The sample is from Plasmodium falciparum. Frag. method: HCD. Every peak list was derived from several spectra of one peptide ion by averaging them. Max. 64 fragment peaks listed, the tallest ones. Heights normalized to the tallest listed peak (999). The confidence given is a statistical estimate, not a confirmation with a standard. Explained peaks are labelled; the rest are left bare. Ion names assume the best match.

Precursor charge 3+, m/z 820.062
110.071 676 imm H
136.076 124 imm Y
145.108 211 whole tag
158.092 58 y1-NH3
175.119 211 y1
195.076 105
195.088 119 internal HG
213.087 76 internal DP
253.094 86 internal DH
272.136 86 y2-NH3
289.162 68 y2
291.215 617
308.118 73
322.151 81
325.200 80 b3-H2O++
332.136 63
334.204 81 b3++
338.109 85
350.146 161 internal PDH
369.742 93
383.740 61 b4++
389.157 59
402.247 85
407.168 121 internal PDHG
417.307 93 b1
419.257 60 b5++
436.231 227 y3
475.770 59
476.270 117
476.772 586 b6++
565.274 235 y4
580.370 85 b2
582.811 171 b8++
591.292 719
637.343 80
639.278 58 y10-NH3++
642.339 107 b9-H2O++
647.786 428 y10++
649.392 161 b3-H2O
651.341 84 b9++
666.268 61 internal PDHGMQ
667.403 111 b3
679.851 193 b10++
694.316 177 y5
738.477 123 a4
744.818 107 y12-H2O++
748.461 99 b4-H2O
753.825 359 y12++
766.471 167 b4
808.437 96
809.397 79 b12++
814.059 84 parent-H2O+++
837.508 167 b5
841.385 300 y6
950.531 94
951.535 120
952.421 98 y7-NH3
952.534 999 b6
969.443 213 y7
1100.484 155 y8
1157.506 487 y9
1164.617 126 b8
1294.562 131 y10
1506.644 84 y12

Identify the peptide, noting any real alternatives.
[iTRAQ4plex]-K[iTRAQ4plex]YSVADPDHGMQFEEFNR
How sure: very strong

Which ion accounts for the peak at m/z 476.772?
Ion b6++ is the peak at m/z 476.772: the first 6 residues (KYSVAD), charge 2+.

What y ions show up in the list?
y1, y2, y3, y4, y5, y6, y7, y8, y9, y10 and y12.

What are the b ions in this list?
b1, b2, b3, b4, b5, b6, b8, b9, b10 and b12.